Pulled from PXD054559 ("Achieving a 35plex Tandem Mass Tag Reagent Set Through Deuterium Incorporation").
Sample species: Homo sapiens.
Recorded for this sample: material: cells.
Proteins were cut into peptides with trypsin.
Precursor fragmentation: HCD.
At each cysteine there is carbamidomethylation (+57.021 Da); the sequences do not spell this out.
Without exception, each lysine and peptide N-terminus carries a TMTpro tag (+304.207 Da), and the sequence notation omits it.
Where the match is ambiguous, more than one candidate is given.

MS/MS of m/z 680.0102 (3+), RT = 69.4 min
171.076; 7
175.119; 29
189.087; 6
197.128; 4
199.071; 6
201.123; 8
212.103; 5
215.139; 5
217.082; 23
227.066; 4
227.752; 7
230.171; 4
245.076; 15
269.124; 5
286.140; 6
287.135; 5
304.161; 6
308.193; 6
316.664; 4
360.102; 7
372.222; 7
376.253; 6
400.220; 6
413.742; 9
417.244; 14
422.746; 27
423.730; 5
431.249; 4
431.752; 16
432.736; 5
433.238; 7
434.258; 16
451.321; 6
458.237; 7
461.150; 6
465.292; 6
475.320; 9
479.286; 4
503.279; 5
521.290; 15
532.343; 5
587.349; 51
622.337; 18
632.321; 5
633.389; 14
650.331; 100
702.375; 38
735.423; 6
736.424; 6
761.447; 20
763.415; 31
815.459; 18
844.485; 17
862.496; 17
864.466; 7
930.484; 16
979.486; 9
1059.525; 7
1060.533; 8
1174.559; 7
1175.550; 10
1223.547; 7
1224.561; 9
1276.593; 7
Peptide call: ESEITDEDIDGILER 99%
Modifications: only the fixed ones
Bond coverage: 13 of 14
Taxon: Homo sapiens
Measured neutral mass: 2037.009 Da
Order not shown by the fragments: G11-I12
Assigned peaks: 175.12 [y1], 189.09 [SE-CO internal], 197.13 [IT-H2O internal], 199.07 [SE-H2O internal], 215.14 [IT internal], 217.08 [SE internal], 227.07 [DE-H2O internal], 245.08 [DE internal], 286.14 [IDG internal], 287.14 [y2-NH3], 304.16 [y2], 360.10 [DED internal], 400.22 [y3-NH3], 417.24 [y3], 434.26 [b1], 461.15 [TDED internal], 503.28 [b2-H2O], 521.29 [b2], 587.35 [y5], 622.34 [a3], 632.32 [b3-H2O], 650.33 [b3], 702.38 [y6], 735.42 [a4], 763.42 [b4], 815.46 [y7], 864.47 [b5], 930.48 [y8], 979.49 [b6], 1059.53 [y9], 1060.53 [y9 13C], 1174.56 [y10], 1223.55 [b8], 1224.56 [b8 13C]